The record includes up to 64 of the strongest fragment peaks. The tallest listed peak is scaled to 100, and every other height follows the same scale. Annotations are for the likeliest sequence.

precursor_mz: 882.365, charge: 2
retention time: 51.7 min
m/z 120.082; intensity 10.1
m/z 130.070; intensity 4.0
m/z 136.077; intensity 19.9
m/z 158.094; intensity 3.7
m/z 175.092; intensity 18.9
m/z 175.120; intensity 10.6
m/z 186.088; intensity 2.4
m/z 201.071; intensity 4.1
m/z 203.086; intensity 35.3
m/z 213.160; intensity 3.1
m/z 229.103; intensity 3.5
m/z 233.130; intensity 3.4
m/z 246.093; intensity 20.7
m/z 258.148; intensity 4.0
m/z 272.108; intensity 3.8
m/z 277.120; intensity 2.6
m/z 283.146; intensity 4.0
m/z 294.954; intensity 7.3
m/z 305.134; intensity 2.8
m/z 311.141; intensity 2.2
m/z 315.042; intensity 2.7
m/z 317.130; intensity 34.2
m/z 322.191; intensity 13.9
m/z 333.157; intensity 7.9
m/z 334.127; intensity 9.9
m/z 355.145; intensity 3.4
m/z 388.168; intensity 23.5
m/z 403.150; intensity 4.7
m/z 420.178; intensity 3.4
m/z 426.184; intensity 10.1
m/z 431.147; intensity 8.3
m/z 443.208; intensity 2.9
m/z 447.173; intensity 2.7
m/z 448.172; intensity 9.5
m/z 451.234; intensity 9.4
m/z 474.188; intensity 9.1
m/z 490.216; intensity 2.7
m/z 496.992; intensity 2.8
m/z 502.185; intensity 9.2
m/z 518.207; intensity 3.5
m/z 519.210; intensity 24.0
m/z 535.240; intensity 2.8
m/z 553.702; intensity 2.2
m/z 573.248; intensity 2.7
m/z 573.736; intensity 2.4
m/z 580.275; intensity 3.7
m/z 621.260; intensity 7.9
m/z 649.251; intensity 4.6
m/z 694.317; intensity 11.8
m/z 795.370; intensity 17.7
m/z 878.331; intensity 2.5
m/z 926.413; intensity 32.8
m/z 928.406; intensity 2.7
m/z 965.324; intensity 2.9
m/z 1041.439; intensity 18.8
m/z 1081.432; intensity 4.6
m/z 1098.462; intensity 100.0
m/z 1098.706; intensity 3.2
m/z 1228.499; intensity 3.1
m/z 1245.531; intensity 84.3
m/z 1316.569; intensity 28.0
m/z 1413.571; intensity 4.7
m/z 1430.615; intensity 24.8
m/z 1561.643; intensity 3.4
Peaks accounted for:
175.120	y1
322.191	y2
451.234	y3
580.275	y4
694.317	y5
795.370	y6
926.413	y7
1041.439	y8
1098.462	y9
1245.531	y10
1316.569	y11
1430.615	y12
1561.643	y13
203.086	b2
334.127	b3
448.172	b4
519.210	b5
158.094	y1-NH3
1081.432	y9-NH3
1228.499	y10-NH3
431.147	b4-NH3
502.185	b5-NH3
649.251	b6-NH3
175.092	a2
420.178	a4
186.088	int. NA
246.093	int. MN
277.120	int. EF
317.130	int. AMN
333.157	int. NAF
388.168	int. AMNA
474.188	int. TNEE
120.082	imm. F
Candidates, best first:
  MAMNAFGDMTNEEFR, almost certain, 99%
PTMs: none
Calculated mass: 1762.7113 Da
From protein: Cathepsin L2 (CTSV, O60911)
Species: Homo sapiens
Order not fixed by the main ion series: M1-A2

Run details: The material is from Homo sapiens. Precursor fragmentation: HCD.